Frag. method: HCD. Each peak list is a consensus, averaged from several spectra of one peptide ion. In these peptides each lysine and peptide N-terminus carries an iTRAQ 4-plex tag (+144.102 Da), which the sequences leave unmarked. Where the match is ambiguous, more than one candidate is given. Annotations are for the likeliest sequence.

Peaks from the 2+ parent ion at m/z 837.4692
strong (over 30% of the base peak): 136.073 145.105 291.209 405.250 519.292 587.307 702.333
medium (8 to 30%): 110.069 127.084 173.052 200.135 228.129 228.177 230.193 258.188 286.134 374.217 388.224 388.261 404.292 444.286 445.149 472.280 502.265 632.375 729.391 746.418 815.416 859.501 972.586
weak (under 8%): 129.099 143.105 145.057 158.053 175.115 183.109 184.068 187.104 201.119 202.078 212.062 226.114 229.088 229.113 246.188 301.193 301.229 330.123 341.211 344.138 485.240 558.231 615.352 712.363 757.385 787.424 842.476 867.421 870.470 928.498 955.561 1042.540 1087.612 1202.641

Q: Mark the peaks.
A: 145.105 -> tag ion, 200.135 -> int(LN-CO), 201.119 -> int(DI-CO), 228.129 -> int(LN), 229.088 -> int(NN), 229.113 -> int(DI), 230.193 -> a1, 258.188 -> b1, 291.209 -> y1, 330.123 -> int(DVD), 341.211 -> int(ILN), 344.138 -> int(DDI), 388.224 -> y2-NH3, 405.250 -> y2, 444.286 -> a3, 445.149 -> int(DVDD), 472.280 -> b3, 502.265 -> y3-NH3, 519.292 -> y3, 587.307 -> b4, 615.352 -> y4-NH3, 632.375 -> y4, 702.333 -> b5, 729.391 -> y5-NH3, 746.418 -> y5, 787.424 -> a6, 815.416 -> b6, 842.476 -> y6-NH3, 859.501 -> y6, 928.498 -> b7, 955.561 -> y7-NH3, 972.586 -> y7, 1042.540 -> b8, 1087.612 -> y8, 1202.641 -> y9

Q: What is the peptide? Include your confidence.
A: IDVDDILNLNNK - 0.99

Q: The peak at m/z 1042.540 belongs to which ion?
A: At m/z 1042.540 the ion is b8, which denotes the first 8 residues (IDVDDILN), charge 1+.